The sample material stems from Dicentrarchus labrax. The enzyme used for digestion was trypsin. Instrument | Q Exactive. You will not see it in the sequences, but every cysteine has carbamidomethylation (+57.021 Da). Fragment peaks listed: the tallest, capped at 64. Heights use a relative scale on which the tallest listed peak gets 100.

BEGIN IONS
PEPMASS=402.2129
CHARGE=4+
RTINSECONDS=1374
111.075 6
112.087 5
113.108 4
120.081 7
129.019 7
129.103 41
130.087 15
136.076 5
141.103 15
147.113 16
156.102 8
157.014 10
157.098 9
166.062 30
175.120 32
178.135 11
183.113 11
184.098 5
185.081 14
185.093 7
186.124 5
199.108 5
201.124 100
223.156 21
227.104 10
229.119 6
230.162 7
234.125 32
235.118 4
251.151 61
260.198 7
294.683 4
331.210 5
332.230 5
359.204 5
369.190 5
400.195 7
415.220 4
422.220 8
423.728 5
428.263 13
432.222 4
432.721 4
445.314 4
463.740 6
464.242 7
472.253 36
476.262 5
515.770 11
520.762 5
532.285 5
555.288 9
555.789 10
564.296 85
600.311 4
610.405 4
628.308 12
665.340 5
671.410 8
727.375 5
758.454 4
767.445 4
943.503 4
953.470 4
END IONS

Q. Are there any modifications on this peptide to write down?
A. No, none to report.

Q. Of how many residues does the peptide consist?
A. The peptide has 13 residues.

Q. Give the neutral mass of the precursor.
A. Evaluating 4 × (m/z − 1.00728) gives 1604.822 Da.

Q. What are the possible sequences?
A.
1. DLLHPSPEEEKRR (confidence 99%)

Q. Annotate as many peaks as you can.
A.
112.087  imm R-17
157.098  internal-PS-28
175.120  y1
185.093  internal-PS
199.108  internal-PE-28
201.124  a2
223.156  internal-LH-28
227.104  internal-PE
229.119  b2
230.162  y3^2
235.118  internal-HP
251.151  internal-LH
294.683  y4^2
359.204  y5^2
422.220  y10^3
423.728  y6^2
463.740  y7-17^2
464.242  y7-17^2 13C
472.253  y7^2
515.770  y8^2
555.288  y9-18^2
555.789  y9-18^2 13C
564.296  y9^2
943.503  y7

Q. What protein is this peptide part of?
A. 40S ribosomal protein S27 (A0A8C4GQ96), residues 6 to 18.